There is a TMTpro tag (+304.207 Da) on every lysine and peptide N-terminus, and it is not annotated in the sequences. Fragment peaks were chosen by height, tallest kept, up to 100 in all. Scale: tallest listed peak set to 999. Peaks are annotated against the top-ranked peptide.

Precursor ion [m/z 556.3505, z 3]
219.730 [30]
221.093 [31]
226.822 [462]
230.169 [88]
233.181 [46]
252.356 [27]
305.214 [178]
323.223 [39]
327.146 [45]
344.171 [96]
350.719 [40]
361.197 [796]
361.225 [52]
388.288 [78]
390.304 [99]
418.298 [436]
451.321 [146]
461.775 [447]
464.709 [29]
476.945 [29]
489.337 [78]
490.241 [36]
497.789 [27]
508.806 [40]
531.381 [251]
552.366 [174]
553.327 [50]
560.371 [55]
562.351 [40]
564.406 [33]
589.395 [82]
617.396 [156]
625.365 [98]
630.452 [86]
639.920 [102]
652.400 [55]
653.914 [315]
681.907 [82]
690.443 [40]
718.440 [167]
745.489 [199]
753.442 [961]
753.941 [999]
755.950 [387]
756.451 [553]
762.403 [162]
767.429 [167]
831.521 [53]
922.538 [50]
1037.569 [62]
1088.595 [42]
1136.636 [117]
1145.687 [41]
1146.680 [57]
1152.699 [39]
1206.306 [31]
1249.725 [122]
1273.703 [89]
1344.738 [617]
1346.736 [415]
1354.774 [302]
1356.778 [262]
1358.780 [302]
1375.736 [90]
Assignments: 451.321 -> y1 | 552.366 -> y2 | 1249.725 -> y9 | 625.365 -> y9^2 | 418.298 -> b1 | 489.337 -> b2 | 617.396 -> b3 | 718.440 -> b4 | 831.521 -> b5 | 690.443 -> y4-H2O | 390.304 -> a1 | 589.395 -> a3 | 305.214 -> whole tag
Interpretation: IAQTLQGVTK
How sure: 55%
Competing matches: LAQTLQGVTK (30%)
I/L variants: identical fragment masses.

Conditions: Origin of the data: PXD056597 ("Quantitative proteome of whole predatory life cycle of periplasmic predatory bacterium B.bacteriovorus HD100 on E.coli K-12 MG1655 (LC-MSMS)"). The biological material was derived from Bdellovibrio bacteriovorus HD100. The sample: strain: HD100 and K-12 MG1655; material: cell pellet; genotype: wild type; medium: Ca/HEPES buffer. enzyme=trypsin. The experiment used Orbitrap Fusion Lumos as its mass spectrometer.